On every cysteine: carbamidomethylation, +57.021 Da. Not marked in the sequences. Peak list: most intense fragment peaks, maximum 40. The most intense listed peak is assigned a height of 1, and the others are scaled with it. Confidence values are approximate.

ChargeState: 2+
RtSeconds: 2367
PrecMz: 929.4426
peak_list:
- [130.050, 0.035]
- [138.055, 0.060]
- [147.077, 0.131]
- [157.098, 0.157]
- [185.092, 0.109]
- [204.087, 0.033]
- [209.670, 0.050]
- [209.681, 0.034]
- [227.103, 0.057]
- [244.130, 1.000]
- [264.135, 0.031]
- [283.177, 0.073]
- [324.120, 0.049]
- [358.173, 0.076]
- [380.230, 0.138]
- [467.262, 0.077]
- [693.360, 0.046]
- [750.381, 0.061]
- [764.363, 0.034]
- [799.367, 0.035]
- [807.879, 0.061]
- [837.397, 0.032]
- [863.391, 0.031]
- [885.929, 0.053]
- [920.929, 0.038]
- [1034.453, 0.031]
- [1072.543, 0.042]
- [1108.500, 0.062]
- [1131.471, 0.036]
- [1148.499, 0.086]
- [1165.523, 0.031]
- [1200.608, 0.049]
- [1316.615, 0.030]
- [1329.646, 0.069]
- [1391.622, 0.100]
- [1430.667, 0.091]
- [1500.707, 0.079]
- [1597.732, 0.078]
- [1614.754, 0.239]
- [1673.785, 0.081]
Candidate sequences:
#1 SPPGKPQ[+0.9840]GPPQQEGNNPQ (prob. 99%)
Molecular formula: C78H120N24O29
Monoisotopic mass: 1856.8653 Da
Precursor mass error: +2.9 ppm
Explained intensity: 87%
Bond coverage: 11 of 17
Observed mass: 1856.871 Da
Order not fixed by the main ion series: P3-K5, P6-Q7, P9-Q11, G14-N15
Peaks accounted for:
* 130.050 = y1-NH3
* 147.077 = y1
* 157.098 = a2
* 185.092 = b2
* 227.103 = y2-NH3
* 244.130 = y2
* 264.135 = b3-H2O
* 283.177 = int PGK
* 358.173 = y3
* 380.230 = int PPGK
* 467.262 = b5
* 693.360 = b7
* 750.381 = b8
* 799.367 = b16-NH3^2
* 807.879 = b16^2
* 837.397 = y16^2
* 885.929 = y17^2
* 920.929 = precursor-NH3^2
* 1072.543 = b11
* 1108.500 = y10
* 1148.499 = y11-NH3
* 1165.523 = y11
* 1200.608 = b12
* 1329.646 = b13
* 1391.622 = y13
* 1500.707 = b15
* 1597.732 = b16-NH3
* 1614.754 = b16
* 1673.785 = y16

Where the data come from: Species sampled: Homo sapiens. Sample details: material: stimulated saliva; extract: LysC and trypsin digest; method: nano-LC C18 reversed phase, Q Exactive HF, top12 DDA HCD. Fragmentation = HCD.